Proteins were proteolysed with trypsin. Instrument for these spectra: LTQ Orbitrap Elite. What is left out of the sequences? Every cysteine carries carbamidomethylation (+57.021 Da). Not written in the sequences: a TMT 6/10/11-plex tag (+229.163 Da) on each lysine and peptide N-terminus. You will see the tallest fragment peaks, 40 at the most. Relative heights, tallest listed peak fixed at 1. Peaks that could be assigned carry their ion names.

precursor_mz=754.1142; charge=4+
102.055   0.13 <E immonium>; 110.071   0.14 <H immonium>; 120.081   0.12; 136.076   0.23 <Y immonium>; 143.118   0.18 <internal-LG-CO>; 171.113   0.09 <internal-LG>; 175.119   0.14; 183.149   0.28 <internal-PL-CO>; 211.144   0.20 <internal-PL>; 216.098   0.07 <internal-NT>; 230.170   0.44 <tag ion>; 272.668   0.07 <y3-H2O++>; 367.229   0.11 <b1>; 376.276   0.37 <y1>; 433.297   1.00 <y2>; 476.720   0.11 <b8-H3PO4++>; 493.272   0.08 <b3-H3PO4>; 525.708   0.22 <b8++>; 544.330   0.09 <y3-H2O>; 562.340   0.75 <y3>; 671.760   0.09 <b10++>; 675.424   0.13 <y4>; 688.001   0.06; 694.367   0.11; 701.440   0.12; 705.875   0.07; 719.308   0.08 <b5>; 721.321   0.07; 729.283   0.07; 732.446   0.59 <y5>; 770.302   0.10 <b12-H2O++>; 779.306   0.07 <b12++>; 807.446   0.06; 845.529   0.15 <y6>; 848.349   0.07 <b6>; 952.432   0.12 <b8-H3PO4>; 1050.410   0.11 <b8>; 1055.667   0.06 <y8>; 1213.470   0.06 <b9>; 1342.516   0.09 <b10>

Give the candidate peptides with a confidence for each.
HGS(+79.97)GAESDYENTQSGEPLLGLEGK
Certainty: 99%
Not ruled out: none close

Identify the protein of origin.
ARF GTPase-activating protein GIT1 (Git1, Q9Z272), residues 599 to 622.

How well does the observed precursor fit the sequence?
Calc. m/z 754.1103, error +5.2 ppm.

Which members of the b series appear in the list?
b1, b5, b6, b8, b9, b10 and b12.